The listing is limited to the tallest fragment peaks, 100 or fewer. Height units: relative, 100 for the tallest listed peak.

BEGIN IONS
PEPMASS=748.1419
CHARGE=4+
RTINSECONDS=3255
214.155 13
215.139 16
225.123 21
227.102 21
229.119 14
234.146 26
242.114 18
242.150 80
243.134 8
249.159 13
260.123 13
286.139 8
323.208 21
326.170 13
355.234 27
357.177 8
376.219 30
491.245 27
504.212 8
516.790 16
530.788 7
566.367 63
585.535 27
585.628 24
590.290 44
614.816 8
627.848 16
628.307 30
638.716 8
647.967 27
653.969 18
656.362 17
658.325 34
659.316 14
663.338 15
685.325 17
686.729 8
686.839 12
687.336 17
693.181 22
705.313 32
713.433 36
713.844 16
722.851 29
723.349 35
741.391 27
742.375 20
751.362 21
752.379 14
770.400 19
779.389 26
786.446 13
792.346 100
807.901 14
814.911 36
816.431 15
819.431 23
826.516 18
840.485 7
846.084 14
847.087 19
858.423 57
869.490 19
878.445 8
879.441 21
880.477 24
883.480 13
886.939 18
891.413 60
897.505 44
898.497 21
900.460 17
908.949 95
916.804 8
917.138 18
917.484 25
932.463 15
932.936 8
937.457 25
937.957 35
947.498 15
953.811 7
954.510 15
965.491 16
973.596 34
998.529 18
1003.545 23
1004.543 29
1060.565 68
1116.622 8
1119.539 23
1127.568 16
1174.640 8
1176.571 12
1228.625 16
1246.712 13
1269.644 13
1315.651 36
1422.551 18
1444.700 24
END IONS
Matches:
* LQLVK[Carbamidomethyl]EEYITSALESTEEKLHDAASK 0.35
* LQLVKEE[Carbamidomethyl]YITSALESTEEKLHDAASK 0.20
* LQLVKE[Carbamidomethyl]EYITSALESTEEKLHDAASK 0.20
The fragments leave the site open.
Observed mass: 2988.538 Da
Annotated peaks for the first candidate:
214.16 a2
225.12 b2-NH3
234.15 y2
242.11 int TSA-H2O
242.15 b2
260.12 int TSA
355.23 b3
376.22 y4
491.25 y5
530.79 b8²⁺
614.82 y11²⁺
628.31 y6
658.33 y12²⁺
713.84 y13-H2O²⁺
722.85 y13²⁺
723.35 y13²⁺ 13C
741.39 y7
779.39 y14²⁺
814.91 y15²⁺
846.08 y22³⁺
858.42 y16²⁺
869.49 y8
880.48 b7-NH3
897.51 b7
908.95 y17²⁺
916.80 y24³⁺
917.14 y24³⁺ 13C
965.49 y18²⁺
998.53 y9
1060.57 b8
1127.57 y10
1228.63 y11
1315.65 y12
1444.70 y13

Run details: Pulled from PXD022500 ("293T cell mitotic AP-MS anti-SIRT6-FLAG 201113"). The sample derives from Homo sapiens. Conditions of this sample: strain: HEK293T; material: cells; treatment: paclitaxel (mitotic arrest); time: mitosis; medium: DMEM with 10% fetal bovine serum; extract: anti-FLAG immunoprecipitation, in-gel digest. The proteins underwent trypsin digestion. Fragment spectra were generated by HCD and measured on Q Exactive HF.